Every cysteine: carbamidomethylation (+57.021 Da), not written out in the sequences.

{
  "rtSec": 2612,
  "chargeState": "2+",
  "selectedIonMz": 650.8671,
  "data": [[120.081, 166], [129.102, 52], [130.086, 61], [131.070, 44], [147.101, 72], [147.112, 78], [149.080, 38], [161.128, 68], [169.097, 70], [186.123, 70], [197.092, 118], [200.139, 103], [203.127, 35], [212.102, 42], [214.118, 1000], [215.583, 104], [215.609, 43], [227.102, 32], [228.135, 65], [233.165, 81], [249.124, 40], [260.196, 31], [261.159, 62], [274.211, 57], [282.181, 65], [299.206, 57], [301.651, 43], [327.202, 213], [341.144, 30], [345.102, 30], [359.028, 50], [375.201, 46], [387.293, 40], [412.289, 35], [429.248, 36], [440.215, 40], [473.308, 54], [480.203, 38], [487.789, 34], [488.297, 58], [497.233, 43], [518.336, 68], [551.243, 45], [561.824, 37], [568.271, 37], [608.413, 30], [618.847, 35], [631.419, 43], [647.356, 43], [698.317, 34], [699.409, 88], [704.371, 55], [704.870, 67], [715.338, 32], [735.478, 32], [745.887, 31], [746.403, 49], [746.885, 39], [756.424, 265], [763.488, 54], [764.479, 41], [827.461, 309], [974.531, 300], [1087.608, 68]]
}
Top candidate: VNIFAGPENVIK
Posterior probability: 0.99
Mods: none
Molecular formula: C60H97N15O17
Calculated mass: 1299.7187 Da
Mass error: +0.7 ppm
Matched intensity: 63%
Backbone bonds with an ion: 7 of 11
Organism: Mus musculus
Observed mass: 1299.720 Da
Peptide ends: one end was not made by the enzyme
Order taken from the database: V1-N2, G6-E8, N9-V10
Annotation: 120.081 F immonium, 129.102 y1-H2O, 130.086 y1-NH3, 147.112 y1, 186.123 a2, 197.092 b2-NH3, 200.139 internal NI-CO, 214.118 b2, 227.102 internal PE, 228.135 internal NI, 233.165 internal IF-CO, 260.196 y2, 261.159 internal IF, 299.206 a3, 327.202 b3, 341.144 internal PEN, 375.201 internal NIF, 440.215 internal PENV, 473.308 y4, 756.424 y7, 827.461 y8, 974.531 y9, 1087.608 y10

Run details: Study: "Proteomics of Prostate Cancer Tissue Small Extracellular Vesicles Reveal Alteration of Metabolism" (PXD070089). Sample organism: Mus musculus. The study compares the proteome of small extracellular vesicles isolated from orthotopic prostate tumours in nude mice with those from normal prostate tissue, to find metabolic changes linked to prostate cancer. Tumours came from implanted luciferase-labelled prostate cancer cells, and tissues were harvested after four weeks. The sample: material: prostate tissue small extracellular vesicles; extract: ultracentrifugation with iodixanol density cushion. The proteins had been digested by trypsin. Fragment spectra were generated by HCD and measured on Q Exactive HF.